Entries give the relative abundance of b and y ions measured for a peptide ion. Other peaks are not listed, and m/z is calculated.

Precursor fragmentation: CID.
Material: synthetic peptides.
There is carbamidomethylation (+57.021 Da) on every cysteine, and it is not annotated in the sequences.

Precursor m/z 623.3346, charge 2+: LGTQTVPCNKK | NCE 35
272.160 2 b3
275.208 2 y2
323.671 1 y5^2
373.205 1 y6^2
389.251 2 y3
400.219 4 b4
487.758 4 y8^2
501.267 5 b5
538.282 17 y9^2
549.281 4 y4
550.282 2 b10^2
566.793 17 y10^2
600.335 10 b6
646.334 100 y5
697.388 1 b7
745.403 16 y6
846.450 20 y7
857.419 1 b8
971.461 1 b9
974.509 2 y8
1075.556 1 y9
1099.556 2 b10
1132.578 1 y10

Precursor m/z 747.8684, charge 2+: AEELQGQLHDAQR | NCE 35
303.178 4 y2
330.130 13 b3
370.196 1 y6^2
374.215 29 y3
443.214 16 b4
462.736 3 y8^2
489.242 34 y4
526.765 7 y9^2
561.265 1 b10^2
571.272 8 b5
583.307 42 y10^2
596.783 1 b11^2
626.300 57 y5
628.294 4 b6
647.829 42 y11^2
660.813 1 b12^2
712.350 7 y12^2
739.385 85 y6
756.352 2 b7
867.443 9 y7
869.436 9 b8
924.465 100 y8
1006.495 27 b9
1052.523 27 y9
1121.522 22 b10
1165.607 7 y10
1192.559 7 b11
1294.650 2 y11
1320.618 10 b12

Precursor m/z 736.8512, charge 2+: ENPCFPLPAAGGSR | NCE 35
244.093 1 b2
262.151 1 y2
308.164 1 y7^2
319.172 1 y3
341.146 1 b3
376.194 2 y4
413.233 1 y9^2
447.231 2 y5
486.767 1 y10^2
501.176 1 b4
518.268 1 y6
566.782 1 y11^2
615.308 100 y12^2
615.321 100 y7
648.245 8 b5
672.330 1 y13^2
728.405 3 y8
745.297 1 b6
825.458 45 y9
858.381 4 b7
972.526 8 y10
1026.471 1 b9
1097.508 1 b10
1132.557 1 y11
1154.530 1 b11
1211.551 1 b12
1229.609 3 y12
1298.583 1 b13

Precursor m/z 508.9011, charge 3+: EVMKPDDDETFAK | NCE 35
147.113 1 y1
183.113 4 y3^2
218.150 1 y2
229.118 1 b2
233.637 1 y4^2
244.631 1 b4^2
298.158 2 y5^2
355.671 5 y6^2
360.159 1 b3
365.218 5 y3
408.184 1 b7^2
413.185 2 y7^2
466.266 17 y4
488.254 2 b4
519.225 100 y9^2
583.272 100 y10^2
585.307 1 b5
595.309 9 y5
648.792 37 y11^2
689.795 1 b12^2
698.327 1 y12^2
700.333 2 b6
710.336 4 y6
825.362 1 y7
940.389 1 y8
1037.442 1 y9

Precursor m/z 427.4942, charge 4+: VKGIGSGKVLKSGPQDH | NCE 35
136.055 1 y2^2
143.100 4 b3^2
156.077 4 y1
200.085 1 y3^2
228.152 3 b5^2
228.171 3 b2
243.154 1 b8^3
248.611 2 y4^2
256.793 1 y7^3
271.104 1 y2
276.176 1 b9^3
277.122 1 y5^2
285.192 1 b3
294.487 1 y8^3
300.179 1 b7^2
320.638 2 y6^2
327.510 2 y9^3
356.569 1 b11^3
364.227 1 b8^2
370.208 2 y10^3
384.685 2 y7^2
385.580 1 b12^3
389.216 2 y11^3
437.233 5 y13^3
441.227 3 y8^2
455.298 3 b5
470.303 2 b10^2
474.928 3 y14^3
479.624 1 b15^3
490.762 6 y9^2
493.935 100 y15^3
496.215 3 y4
517.967 8 b16^3
534.350 4 b11^2
536.634 38 y16^3
542.330 1 b6
553.237 2 y5
554.809 1 y10^2
577.866 1 b12^2
583.320 2 y11^2
599.351 1 b7
606.377 1 b13^2
626.836 1 y12^2
640.269 5 y6
655.347 26 y13^2
718.933 1 b15^2
727.446 3 b8
740.399 3 y15^2
768.363 1 y7
826.515 1 b9
881.448 1 y8
939.599 1 b10
980.516 1 y9
1154.726 1 b12
1165.632 1 y11

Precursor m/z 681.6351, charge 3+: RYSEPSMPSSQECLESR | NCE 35
204.106 1 b3^2
252.642 1 y4^2
262.151 7 y2
317.153 1 b5^2
320.172 1 b2
332.658 1 y5^2
391.194 9 y3
397.179 2 y6^2
407.204 1 b3
426.189 3 b7^2
461.208 3 y7^2
474.716 3 b8^2
504.278 9 y4
504.724 9 y8^2
518.232 3 b9^2
536.246 8 b4
548.240 1 y9^2
561.748 4 b10^2
596.767 100 y10^2
625.777 10 b11^2
633.299 1 b5
662.287 8 y11^2
664.308 23 y5
690.298 3 b12^2
705.803 1 y12^2
720.331 10 b6
754.329 7 y13^2
770.314 6 b13^2
793.351 12 y6
818.851 4 y14^2
826.856 16 b14^2
851.372 59 b7
862.367 1 y15^2
891.377 23 b15^2
921.409 5 y7
934.893 3 b16^2
1008.441 4 y8
1035.456 3 b9
1095.474 3 y9
1122.488 1 b10
1192.526 12 y10
1250.547 1 b11
1323.567 1 y11
1379.590 1 b12
1410.599 1 y12

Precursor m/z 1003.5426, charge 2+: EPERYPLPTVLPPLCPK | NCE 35
356.145 1 b3
404.196 6 y3
462.273 1 y8^2
491.753 1 b8^2
512.246 4 b4
517.280 1 y4
542.277 1 b9^2
561.323 1 y10^2
614.333 5 y5
648.353 1 b11^2
675.310 5 b5
696.880 1 b12^2
711.386 100 y6
745.406 3 b13^2
772.362 1 b6
801.948 2 b14^2
824.470 17 y7
825.974 26 y14^2
881.963 15 b15^2
885.446 13 b7
923.538 3 y8
930.490 7 b16^2
982.499 8 b8
1024.586 2 y9
1083.547 2 b9
1121.639 19 y10
1182.615 14 b10
1234.723 2 y11
1295.699 88 b11
1331.776 12 y12
1392.752 3 b12
1494.839 6 y13
1602.889 10 b14
1650.940 1 y14
1762.920 11 b15
1779.983 1 y15
1859.972 1 b16